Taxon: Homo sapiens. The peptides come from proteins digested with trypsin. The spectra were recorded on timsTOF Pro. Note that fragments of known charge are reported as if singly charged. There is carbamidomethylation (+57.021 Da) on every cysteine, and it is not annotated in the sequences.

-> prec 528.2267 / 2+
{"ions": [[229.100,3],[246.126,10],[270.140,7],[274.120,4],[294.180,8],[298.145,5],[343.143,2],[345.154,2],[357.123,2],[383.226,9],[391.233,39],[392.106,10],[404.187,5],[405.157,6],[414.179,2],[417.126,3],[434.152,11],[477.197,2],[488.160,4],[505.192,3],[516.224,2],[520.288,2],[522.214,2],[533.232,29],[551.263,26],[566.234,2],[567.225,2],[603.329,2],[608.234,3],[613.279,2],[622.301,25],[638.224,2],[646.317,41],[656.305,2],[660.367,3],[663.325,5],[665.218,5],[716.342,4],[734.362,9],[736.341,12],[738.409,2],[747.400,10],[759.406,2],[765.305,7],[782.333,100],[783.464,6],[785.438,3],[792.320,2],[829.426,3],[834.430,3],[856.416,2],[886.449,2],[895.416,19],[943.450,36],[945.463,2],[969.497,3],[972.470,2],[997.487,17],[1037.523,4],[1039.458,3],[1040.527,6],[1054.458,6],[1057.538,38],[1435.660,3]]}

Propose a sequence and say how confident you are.
CLCACPFK (secure, 99%)

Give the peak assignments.
294.180,y2 +FK
391.233,y3 +P
551.263,y4 +C
622.301,y5 +A
782.333,y6 +C
895.416,y7 +L
274.120,b2 +CL
434.152,b3 +C
505.192,b4 +A
665.218,b5 +C
765.305,y6-17
246.126,a2
477.197,a4
392.106,int(CAC)
405.157,int(CPF)

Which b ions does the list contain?
b2, b3, b4 and b5.

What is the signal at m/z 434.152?
At m/z 434.152 the ion is b3, which denotes the first 3 residues (CLC), charge 1+.

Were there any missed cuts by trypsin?
No missed sites.

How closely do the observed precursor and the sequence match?
Theoretical m/z = 528.2272, thus error = -0.9 ppm.